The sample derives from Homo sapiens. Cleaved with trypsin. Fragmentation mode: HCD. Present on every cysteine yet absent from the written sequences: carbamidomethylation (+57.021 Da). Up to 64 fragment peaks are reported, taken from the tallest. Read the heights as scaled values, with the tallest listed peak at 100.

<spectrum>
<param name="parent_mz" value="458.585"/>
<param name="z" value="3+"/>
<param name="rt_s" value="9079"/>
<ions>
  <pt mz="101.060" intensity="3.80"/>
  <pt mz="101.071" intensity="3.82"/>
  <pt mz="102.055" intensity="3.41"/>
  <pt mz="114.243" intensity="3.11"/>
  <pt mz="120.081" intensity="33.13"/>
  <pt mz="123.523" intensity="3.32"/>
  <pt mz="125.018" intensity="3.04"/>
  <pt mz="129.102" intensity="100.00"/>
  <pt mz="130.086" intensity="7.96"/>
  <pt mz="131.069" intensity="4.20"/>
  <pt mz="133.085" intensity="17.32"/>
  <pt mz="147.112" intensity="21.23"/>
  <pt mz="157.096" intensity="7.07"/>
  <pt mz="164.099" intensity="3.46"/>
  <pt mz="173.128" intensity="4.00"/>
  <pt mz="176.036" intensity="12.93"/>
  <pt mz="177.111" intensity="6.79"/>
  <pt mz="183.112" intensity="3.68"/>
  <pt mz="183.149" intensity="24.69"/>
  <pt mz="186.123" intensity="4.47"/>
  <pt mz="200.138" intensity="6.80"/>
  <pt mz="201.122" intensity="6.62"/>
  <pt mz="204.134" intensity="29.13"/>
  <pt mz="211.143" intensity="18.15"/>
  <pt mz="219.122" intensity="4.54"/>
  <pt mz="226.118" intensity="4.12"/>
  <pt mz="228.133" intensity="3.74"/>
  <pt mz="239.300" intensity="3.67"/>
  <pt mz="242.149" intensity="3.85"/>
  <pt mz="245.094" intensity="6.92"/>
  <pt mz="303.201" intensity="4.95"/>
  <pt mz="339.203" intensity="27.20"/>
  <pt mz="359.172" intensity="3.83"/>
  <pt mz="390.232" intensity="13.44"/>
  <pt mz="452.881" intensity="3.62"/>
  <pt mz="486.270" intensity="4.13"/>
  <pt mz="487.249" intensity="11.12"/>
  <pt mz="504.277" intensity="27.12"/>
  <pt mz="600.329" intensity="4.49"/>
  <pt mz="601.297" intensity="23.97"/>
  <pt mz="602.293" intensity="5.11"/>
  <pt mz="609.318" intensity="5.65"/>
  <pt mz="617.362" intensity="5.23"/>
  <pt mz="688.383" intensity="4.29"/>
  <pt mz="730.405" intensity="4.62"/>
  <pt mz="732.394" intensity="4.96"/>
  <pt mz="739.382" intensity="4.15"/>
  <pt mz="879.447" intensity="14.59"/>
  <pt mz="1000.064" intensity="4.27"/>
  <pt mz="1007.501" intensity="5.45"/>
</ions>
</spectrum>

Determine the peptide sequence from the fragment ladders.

Precursor: m/z 458.585; charge: 3+; neutral mass: 1372.733 Da.

y series, C-terminal residue first, counted from water plus a proton (19.018):
y1 147.112: +128.094 = K
y2 204.134: +57.022 = G
y3 303.201: +99.067 = V
y4 390.232: +87.031 = S
y5 504.277: +114.045 = N
y6 617.362: +113.085 = L/I
y7 732.394: +115.032 = D
y8 879.447: +147.053 = F
y9 1007.501: +128.054 = Q
How far from the last y ion to MH+? 366.24 = an unassigned stretch

These steps get as far as [gap 366.24]QFDLNSVGK, leaving the gaps open. L is written for L/I.

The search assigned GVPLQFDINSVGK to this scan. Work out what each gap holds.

The gap of 366.24 is GVPL, calculated 366.227.
The whole peptide comes to 1372.735 Da, against 1372.733 measured.

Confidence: confident
Assignments: 101.071 (immonium Q), 120.081 (immonium F), 129.102 (a2), 130.086 (y1-NH3), 147.112 (y1), 157.096 (b2), 183.149 (PL-CO internal), 186.123 (y2-H2O), 200.138 (IN-CO internal), 204.134 (y2), 211.143 (PL internal), 228.133 (IN internal), 242.149 (LQ internal), 303.201 (y3), 339.203 (PLQ internal), 390.232 (y4), 486.270 (y5-H2O), 487.249 (y5-NH3), 504.277 (y5), 600.329 (y6-NH3), 601.297 (PLQFD internal), 609.318 (y11++), 617.362 (y6), 732.394 (y7), 739.382 (b7-H2O), 879.447 (y8), 1007.501 (y9)